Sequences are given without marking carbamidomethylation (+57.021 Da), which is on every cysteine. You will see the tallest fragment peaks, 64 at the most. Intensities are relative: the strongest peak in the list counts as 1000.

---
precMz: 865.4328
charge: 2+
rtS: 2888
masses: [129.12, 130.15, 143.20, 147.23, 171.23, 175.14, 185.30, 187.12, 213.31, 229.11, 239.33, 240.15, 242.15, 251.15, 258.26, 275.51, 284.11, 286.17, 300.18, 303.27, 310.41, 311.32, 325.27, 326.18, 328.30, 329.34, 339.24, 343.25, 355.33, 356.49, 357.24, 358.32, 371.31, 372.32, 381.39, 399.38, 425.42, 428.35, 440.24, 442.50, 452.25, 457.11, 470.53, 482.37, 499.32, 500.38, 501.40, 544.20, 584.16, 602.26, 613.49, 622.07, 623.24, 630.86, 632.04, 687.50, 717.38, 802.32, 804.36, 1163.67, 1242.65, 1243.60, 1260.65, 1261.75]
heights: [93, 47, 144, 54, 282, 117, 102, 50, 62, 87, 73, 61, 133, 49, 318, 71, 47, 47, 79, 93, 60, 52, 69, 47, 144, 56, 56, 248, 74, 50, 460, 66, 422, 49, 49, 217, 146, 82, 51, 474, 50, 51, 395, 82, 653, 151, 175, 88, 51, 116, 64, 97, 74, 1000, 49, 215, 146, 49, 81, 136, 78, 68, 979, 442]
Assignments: 175.14: y1 | 303.27: y2 | 499.32: y4 | 717.38: y6 | 804.36: y7 | 1163.67: y11 | 1260.65: y12 | 630.86: y12 2+ | 687.50: y13 2+ | 171.23: b2 | 242.15: b3 | 357.24: b4 | 286.17: y2-NH3 | 482.37: y4-NH3 | 613.49: y5-NH3 | 501.40: y9-H2O 2+ | 1242.65: y12-H2O | 622.07: y12-H2O 2+ | 339.24: b4-H2O | 452.25: b5-H2O | 143.20: a2 | 358.32: b4 M+1 | 500.38: y4 M+1 | 1261.75: y12 M+1
Best match: VAADLPSGTNSSMPVQR (99%)
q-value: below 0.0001 | Source protein: Phakinin (Bfsp2, Q6NVD9) | Position in protein: 6-22 | Species: Mus musculus | Neutral mass: 1728.851 Da | Order not fixed by the main ion series: V1-A2, S7-N10, S12-M13, P14-V15

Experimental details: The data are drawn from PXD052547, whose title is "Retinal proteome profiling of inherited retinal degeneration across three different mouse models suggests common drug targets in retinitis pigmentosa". The sample derives from Mus musculus. The study profiles the retinal proteome of three inherited retinal degeneration mouse models (rd10, RhoP23H/WT and Rpe65 knockout) against age- and sex-matched wild-type mice to find shared disease pathways and drug targets in retinitis pigmentosa. Cohorts were raised at two institutions and measured in three facilities with data-dependent or data-independent acquisition. The runs here are P23H heterozygous retinas from one data-dependent acquisition cohort. Experimental condition: material: retina; genotype: RhoP23H/WT heterozygous; health: retinitis pigmentosa model (autosomal dominant). Digestion of the proteins employed trypsin. The spectra come from Orbitrap Fusion Lumos, and fragmentation was by HCD. Low-resolution MS/MS; allow 0.5 m/z on fragment masses.